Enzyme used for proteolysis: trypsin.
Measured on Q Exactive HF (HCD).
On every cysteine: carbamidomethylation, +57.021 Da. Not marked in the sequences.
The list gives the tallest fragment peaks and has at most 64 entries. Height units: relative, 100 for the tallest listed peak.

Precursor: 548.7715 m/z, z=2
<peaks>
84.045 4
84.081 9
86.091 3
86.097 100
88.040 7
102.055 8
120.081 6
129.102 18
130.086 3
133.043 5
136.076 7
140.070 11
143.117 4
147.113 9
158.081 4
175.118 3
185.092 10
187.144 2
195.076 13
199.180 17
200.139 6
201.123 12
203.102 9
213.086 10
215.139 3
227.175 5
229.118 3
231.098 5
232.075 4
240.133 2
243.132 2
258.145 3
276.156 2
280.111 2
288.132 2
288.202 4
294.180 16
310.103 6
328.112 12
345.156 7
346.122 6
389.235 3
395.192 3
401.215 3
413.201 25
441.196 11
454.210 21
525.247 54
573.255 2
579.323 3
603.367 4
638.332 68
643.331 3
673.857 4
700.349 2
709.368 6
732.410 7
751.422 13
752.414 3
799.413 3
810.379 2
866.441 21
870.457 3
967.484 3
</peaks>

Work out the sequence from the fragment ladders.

Precursor record: m/z 548.7715 | charge 2+ | neutral mass 1095.528 Da.

From a start of water plus a proton (19.018), the y ions read from the C-terminal end:
y1 147.113: +128.095 = K
y2 294.180: +147.067 = F
y3 454.210: +160.030 = C(+57.02)
y4 525.247: +71.037 = A
y5 638.332: +113.085 = L/I
y6 751.422: +113.090 = L/I
y7 866.441: +115.019 = D
y8 967.484: +101.043 = T
Beyond the last y ion, up to the whole peptide (MH+): 129.05 = E

In the b series, reading runs from the N-terminus and begins at a proton (1.007):
b2 231.098: +230.091 = a gap, perhaps E + T, or M + V
b3 346.122: +115.024 = D
b(n) 643.331: +297.209 = an unread stretch
MH+ less water exceeds the last b ion by 435.19, corresponding to an unread stretch

Match: ETDILACFK, calculated mass 1095.527 Da. The steps do not tell L from I, so the letters chosen there are not shown by the ladders.

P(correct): 0.99
Fragment assignments: {"imm(E-H2O)": 84.045, "imm(K-NH3)": 84.081, "imm(L/I)": 86.097, "imm(D)": 88.040, "a1": 102.055, "imm(F)": 120.081, "y1-H2O": 129.102, "y1-NH3": 130.086, "imm(C(cam))": 133.043, "y1": 147.113, "IL-CO internal": 199.180, "DI-CO internal": 201.123, "a2": 203.102, "b2-H2O": 213.086, "IL internal": 227.175, "DI internal": 229.118, "b2": 231.098, "AC internal": 232.075, "y2": 294.180, "b3-H2O": 328.112, "LAC internal": 345.156, "b3": 346.122, "b4-H2O": 441.196, "y3": 454.210, "y4": 525.247, "y5": 638.332, "b6": 643.331, "y6": 751.422, "y7": 866.441, "y8": 967.484}